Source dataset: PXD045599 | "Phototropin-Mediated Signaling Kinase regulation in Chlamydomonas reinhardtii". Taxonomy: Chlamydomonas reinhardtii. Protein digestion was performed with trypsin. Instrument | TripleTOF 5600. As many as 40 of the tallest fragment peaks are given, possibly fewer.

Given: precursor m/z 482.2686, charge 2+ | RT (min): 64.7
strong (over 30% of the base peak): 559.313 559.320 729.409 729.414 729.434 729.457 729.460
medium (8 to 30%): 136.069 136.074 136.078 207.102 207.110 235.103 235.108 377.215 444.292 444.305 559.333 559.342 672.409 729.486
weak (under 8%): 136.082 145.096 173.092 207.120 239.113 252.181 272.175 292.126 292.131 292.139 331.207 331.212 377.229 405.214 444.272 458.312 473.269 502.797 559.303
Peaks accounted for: 331.207 y3+ +GVR, 444.292 y4+ +L, 559.320 y5+ +D, 672.409 y6+ +I, 729.434 y7+ +G, 235.108 b2+ +AY, 292.131 b3+ +G, 405.214 b4+ +I, 207.110 a2+, 473.269 prec-H2O++, 136.074 Y immonium
Top hit: AYGIDLGVR
Est. probability: 0.99
Bond coverage: 5 of 8
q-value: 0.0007
Observed mass: 962.523 Da